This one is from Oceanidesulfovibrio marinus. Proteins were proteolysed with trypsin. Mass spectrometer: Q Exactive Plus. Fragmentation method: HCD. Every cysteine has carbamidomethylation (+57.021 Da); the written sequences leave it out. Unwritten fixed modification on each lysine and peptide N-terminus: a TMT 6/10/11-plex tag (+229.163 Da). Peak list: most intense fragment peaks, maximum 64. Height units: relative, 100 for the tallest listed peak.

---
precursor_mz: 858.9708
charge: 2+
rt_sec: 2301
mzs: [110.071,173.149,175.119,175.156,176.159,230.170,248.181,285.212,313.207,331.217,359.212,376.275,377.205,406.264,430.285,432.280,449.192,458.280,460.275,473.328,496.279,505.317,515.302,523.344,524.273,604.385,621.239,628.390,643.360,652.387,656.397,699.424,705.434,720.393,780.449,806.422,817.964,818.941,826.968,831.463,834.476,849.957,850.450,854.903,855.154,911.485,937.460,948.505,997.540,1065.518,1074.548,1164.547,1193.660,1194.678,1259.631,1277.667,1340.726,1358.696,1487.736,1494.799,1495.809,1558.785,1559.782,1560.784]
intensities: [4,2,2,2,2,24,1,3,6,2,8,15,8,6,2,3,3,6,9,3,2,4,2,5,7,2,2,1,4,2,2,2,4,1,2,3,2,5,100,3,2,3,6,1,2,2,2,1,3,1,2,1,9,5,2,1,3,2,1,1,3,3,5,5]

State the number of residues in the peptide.
Length: 10 residues.

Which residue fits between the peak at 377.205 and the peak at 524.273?
The gap comes to 147.068. The residue that fits is phenylalanine (F), residue mass 147.068.

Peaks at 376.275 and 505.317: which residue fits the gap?
The gap comes to 129.042. The residue that fits is glutamate (E), residue mass 129.043.

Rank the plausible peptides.
M(ox)FPVYETVEK (0.99)

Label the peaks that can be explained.
230.170	tag ion
376.275	y1
377.205	b1
460.275	b2-CH4SO
496.279	a2
505.317	y2
524.273	b2
604.385	y3
656.397	b4-CH4SO
705.434	y4
720.393	b4
826.968	parent-CH4SO(2+)
834.476	y5
849.957	parent-H2O(2+)
850.450	parent-NH3(2+)
948.505	b6-CH4SO
997.540	y6
1193.660	y8
1277.667	b9-CH4SO
1340.726	y9

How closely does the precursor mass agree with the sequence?
The computed m/z is 858.9678; the error is therefore +3.5 ppm.